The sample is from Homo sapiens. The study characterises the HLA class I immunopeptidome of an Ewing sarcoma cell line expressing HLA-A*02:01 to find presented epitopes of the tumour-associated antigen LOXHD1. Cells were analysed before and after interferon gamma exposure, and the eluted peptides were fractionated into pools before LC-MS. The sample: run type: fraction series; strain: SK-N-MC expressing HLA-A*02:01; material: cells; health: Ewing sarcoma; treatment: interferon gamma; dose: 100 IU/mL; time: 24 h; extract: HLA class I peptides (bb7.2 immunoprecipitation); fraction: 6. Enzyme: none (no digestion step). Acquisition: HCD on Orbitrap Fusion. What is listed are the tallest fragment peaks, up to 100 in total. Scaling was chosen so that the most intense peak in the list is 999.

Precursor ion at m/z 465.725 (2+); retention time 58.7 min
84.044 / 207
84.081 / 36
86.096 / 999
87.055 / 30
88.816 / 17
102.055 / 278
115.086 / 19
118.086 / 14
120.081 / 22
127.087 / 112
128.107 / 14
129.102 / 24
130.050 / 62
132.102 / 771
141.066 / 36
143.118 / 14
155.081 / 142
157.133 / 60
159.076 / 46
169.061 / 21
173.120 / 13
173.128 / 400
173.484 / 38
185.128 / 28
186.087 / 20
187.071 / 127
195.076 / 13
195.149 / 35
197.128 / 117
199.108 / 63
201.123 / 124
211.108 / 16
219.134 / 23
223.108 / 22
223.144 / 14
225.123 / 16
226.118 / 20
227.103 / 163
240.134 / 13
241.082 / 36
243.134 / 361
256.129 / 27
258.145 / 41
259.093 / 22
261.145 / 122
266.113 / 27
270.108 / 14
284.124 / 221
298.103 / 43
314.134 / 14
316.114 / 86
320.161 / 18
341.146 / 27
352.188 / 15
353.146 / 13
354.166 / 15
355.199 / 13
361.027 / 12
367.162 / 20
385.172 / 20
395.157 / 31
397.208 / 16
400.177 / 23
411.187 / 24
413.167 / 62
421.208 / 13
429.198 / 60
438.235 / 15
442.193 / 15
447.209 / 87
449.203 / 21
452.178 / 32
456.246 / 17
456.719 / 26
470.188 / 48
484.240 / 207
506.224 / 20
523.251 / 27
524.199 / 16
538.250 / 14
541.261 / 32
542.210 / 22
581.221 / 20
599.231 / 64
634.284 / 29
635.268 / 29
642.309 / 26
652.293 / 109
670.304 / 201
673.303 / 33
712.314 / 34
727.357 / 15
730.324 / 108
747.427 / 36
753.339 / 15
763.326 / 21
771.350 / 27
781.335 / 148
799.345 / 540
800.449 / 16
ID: SLGPEGEEL
How sure: 99%
PTMs: none
Molecular formula: C39H63N9O17
Theoretical neutral mass: 929.4342 Da
Explained intensity: 82%
Bonds covered: 7 of 8
Protein match: Calcineurin-binding protein cabin-1 (CABIN1, Q9Y6J0)
Protein positions: 2010-2018
Taxon: Homo sapiens
Precursor neutral mass: 929.435 Da
Fragment annotation: E-H2O immonium (84.044), L/I immonium (86.096), E immonium (102.055), internal GP-CO (127.087), y1 (132.102), internal GP (155.081), internal EG-CO (159.076), internal EG-H2O (169.061), a2 (173.128), internal EG (187.071), internal PE-CO (199.108), b2 (201.123), internal PE (227.103), b3-H2O (240.134), internal EE-H2O (241.082), y2-H2O (243.134), b3 (258.145), internal EE (259.093), y2 (261.145), internal GPE-H2O (266.113), internal GPE (284.124), internal EGE-H2O (298.103), internal EGE (316.114), internal GPEG (341.146), b4 (355.199), internal LGPE (397.208), internal PEGE (413.167), y4-H2O (429.198), y4 (447.209), a5 (456.246), p-H2O^2 (456.719), b5 (484.240), b6-H2O (523.251), b6 (541.261), internal PEGEE (542.210), a7 (642.309), b7-H2O (652.293), b7 (670.304), y6 (673.303), y7-H2O (712.314), y7 (730.324), a8 (771.350), b8-H2O (781.335), b8 (799.345)